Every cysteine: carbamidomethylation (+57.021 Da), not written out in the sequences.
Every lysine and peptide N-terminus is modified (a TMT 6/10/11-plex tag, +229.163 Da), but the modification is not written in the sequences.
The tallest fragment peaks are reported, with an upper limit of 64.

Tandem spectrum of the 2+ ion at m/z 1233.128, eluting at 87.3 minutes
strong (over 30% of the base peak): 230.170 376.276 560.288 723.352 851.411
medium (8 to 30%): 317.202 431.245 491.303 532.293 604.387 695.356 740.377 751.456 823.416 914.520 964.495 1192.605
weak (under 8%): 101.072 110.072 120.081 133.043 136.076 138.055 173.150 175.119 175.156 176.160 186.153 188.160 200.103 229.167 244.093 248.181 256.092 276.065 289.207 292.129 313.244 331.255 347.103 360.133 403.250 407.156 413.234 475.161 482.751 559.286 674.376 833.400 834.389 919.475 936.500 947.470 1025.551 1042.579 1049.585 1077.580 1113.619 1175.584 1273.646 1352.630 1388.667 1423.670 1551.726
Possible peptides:
  SNEYQLIDCAQYFLDK 99%
Elemental formula: C105[13C]8H171N23[15N]2O34S
Calculated mass: 2464.2350 Da
Intensity explained: 90%
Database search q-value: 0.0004
Precursor neutral mass: 2464.241 Da
Residues the ladder does not order: none
Assignments: Imm-Q at 101.072, Imm-F at 120.081, Imm-C(cam) at 133.043, Imm-Y at 136.076, internal AQ at 200.103, tag ion at 230.170, internal NE at 244.093, internal DC at 276.065, a1 at 289.207, internal YQ at 292.129, b1 at 317.202, internal DCA at 347.103, internal CAQ at 360.133, y1 at 376.276, a2 at 403.250, internal NEY at 407.156, b2-H2O at 413.234, b2 at 431.245, internal DCAQ at 475.161, y2 at 491.303, a3 at 532.293, b3 at 560.288, y3 at 604.387, a4 at 695.356, b4 at 723.352, y4 at 751.456, a5 at 823.416, b5-H2O at 833.400, b5-NH3 at 834.389, b5 at 851.411, y5 at 914.520, a6 at 936.500, b6-NH3 at 947.470, b6 at 964.495, y6-NH3 at 1025.551, y6 at 1042.579, a7 at 1049.585, b7 at 1077.580, y7 at 1113.619, b8-NH3 at 1175.584, b8 at 1192.605, y8 at 1273.646, b9 at 1352.630, y9 at 1388.667, b10 at 1423.670, b11 at 1551.726

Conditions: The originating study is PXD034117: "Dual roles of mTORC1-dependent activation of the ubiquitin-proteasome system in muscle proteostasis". Sample source (organism): Mus musculus. Sample conditions: material: skeletal muscle. Digestion of the proteins employed trypsin. Note that the instrument was Q Exactive HF.